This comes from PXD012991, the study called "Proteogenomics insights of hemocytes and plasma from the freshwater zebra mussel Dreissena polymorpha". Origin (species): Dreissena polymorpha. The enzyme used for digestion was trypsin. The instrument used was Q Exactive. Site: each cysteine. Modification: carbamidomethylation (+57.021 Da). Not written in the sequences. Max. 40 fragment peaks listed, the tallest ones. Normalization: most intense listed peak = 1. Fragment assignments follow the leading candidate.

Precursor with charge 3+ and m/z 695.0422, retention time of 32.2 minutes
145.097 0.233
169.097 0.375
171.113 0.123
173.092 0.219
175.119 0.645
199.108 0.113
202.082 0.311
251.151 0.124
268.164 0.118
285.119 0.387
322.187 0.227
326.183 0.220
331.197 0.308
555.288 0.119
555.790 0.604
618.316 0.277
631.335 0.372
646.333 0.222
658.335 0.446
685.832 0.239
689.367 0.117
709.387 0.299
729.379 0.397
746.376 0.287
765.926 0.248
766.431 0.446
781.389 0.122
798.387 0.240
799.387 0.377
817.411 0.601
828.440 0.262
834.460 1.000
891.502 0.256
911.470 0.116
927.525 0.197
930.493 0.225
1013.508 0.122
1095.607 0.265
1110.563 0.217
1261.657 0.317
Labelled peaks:
y1	175.119
y6	618.316
y7	746.376
y8	817.411
y9	930.493
y12	1261.657
y12 2+	631.335
y13 2+	709.387
y14 2+	765.926
y15 2+	834.460
b2	202.082
y3-NH3	326.183
b3-H2O	285.119
parent-NH3 3+	689.367
internal PA	169.097
internal IH	251.151
internal HLA	322.187
y14 2+ 13C	766.431
Leading candidate: NSTIHLRPPHLAQTSSPAR, 99%
Chemical formula: C89H147N31O27
Calculated monoisotopic mass: 2082.1083 Da
Cleavages seen: 10 of 18
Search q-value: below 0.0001
Protein: SAM domain-containing protein (DPMN_014139, A0A9D4S2F3)
Location: 546-564
Organism: Dreissena polymorpha
Measured neutral mass: 2082.105 Da